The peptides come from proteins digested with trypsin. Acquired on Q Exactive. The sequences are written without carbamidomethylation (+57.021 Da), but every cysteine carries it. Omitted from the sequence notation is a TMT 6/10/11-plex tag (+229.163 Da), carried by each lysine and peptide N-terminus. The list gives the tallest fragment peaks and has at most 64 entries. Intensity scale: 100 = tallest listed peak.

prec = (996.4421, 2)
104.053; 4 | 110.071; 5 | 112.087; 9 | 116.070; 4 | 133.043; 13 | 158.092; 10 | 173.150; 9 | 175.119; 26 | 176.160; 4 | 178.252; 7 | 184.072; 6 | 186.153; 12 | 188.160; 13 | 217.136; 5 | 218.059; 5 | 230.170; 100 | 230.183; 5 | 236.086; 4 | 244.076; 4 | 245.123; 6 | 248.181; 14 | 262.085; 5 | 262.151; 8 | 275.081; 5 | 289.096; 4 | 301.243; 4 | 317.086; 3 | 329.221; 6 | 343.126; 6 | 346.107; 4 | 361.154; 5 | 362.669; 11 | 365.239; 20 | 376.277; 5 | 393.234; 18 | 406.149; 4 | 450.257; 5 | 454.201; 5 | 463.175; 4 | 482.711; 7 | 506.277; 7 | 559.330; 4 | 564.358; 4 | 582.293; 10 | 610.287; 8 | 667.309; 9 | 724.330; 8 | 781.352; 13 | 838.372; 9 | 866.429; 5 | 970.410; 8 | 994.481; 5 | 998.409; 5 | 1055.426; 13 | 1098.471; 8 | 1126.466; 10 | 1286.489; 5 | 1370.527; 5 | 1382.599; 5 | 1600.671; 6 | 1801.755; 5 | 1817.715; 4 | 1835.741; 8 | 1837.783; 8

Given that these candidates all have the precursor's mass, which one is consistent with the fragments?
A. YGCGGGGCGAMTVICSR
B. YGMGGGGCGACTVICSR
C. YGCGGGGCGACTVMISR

Result: C, YGCGGGGCGACTVMISR.

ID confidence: 99%
Ion assignments: imm(M) 104.053, imm(R-NH3) 112.087, imm(C(cam)) 133.043, y1-NH3 158.092, y1 175.119, whole tag 230.170, y2-NH3 245.123, y2 262.151, internal GCG 275.081, internal CGA 289.096, internal CTV 361.154, a1 365.239, b1 393.234, b2 450.257, y4 506.277, a3 582.293, b3 610.287, b4 667.309, b5 724.330, b6 781.352, b7 838.372, y7 866.429, a8 970.410, y9 994.481, b8 998.409, b9 1055.426, a10 1098.471, b10 1126.466, b11 1286.489, y14 1382.599